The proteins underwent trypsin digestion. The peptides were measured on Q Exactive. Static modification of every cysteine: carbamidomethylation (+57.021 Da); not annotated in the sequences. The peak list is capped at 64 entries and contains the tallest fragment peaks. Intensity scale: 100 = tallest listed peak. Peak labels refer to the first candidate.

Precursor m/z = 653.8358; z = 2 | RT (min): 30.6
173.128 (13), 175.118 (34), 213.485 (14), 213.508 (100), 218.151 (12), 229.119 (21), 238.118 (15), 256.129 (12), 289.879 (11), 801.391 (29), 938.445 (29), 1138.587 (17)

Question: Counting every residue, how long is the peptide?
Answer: 11 residues long.

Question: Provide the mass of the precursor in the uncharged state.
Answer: 1305.657 Da, obtained as 2 × (m/z − 1.00728).

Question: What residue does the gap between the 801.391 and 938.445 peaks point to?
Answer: A difference of 137.054 is observed; it matches histidine (H), residue mass 137.059.

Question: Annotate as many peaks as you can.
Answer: y1+ +R 175.118, y6+ 801.391, y7+ +H 938.445, y9+ +SI 1138.587, b3+ +APS 256.129, b3-H2O+ 238.118

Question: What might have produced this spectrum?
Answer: APSIHNTQPWR
Conf.: 0.99
Other possibilities: nothing close